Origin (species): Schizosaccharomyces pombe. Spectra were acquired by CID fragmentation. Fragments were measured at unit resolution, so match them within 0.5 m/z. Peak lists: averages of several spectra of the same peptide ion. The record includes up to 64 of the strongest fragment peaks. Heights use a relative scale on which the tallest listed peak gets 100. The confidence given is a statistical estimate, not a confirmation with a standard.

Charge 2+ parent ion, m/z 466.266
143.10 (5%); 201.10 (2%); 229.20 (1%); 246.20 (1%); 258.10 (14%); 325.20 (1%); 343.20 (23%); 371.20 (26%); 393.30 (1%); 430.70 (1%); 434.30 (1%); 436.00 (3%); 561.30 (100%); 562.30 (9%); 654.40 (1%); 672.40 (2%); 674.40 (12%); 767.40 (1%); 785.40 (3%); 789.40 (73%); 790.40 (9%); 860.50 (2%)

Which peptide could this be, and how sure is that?
AADIPAFVK
Estimated probability: 99%

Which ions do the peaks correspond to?
246.20 is y2+, 393.30 is y3+, 561.30 is y5+, 674.40 is y6+, 789.40 is y7+, 143.10 is b2+, 258.10 is b3+, 371.20 is b4+, 785.40 is b8+, 229.20 is y2-NH3+, 767.40 is b8-H2O+, 343.20 is a4+, 562.30 is y5+ 13C, 790.40 is y7+ 13C

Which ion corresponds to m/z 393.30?
It is y3+ at m/z 393.30: the last 3 residues (FVK), charge 1+.

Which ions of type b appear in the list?
b2, b3, b4 and b8.